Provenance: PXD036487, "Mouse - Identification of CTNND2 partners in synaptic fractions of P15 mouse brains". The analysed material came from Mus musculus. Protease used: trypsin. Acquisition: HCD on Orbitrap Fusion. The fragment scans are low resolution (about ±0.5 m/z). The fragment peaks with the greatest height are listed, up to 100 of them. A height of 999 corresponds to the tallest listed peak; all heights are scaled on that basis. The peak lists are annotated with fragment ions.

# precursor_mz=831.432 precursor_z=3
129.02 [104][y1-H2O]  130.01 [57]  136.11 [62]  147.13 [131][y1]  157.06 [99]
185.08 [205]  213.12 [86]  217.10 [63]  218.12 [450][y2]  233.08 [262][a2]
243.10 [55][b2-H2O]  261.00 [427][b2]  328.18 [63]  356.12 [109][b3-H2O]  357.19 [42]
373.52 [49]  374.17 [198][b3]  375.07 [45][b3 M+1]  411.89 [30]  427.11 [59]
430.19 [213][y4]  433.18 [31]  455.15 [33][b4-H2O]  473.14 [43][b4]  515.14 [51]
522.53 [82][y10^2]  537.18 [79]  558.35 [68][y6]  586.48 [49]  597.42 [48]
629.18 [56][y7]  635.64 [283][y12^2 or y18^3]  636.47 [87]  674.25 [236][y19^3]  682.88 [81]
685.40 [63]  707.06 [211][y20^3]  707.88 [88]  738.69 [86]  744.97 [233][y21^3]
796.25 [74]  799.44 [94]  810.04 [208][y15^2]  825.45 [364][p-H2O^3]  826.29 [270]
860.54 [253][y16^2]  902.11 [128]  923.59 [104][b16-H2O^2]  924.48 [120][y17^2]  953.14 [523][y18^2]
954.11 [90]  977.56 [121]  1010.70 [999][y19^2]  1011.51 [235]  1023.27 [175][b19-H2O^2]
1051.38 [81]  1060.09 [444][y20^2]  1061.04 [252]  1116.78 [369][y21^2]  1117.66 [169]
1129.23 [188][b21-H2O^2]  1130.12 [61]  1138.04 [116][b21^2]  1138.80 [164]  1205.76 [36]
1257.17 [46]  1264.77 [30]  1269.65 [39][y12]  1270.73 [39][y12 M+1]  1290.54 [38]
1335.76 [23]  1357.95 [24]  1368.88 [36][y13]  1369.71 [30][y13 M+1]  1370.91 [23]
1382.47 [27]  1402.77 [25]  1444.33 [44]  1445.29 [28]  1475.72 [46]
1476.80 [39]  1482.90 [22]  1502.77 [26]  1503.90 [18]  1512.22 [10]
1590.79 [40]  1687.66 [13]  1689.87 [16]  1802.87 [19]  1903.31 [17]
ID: EMLVDGQTHLVLIREEAGAPDAK (almost certain, 99%)
Modifications: none
Elemental formula: C107H178N30O36S
Monoisotopic mass: 2491.2741 Da
Protein: Arf-GAP with GTPase, ANK repeat and PH domain-containing protein 2 (Agap2, Q3UHD9)
Location: 439-461
Protein's organism: Mus musculus
Residues whose order the peaks leave open: E1-M2, H9-L10, R14-E16, G18-A19, P20-D21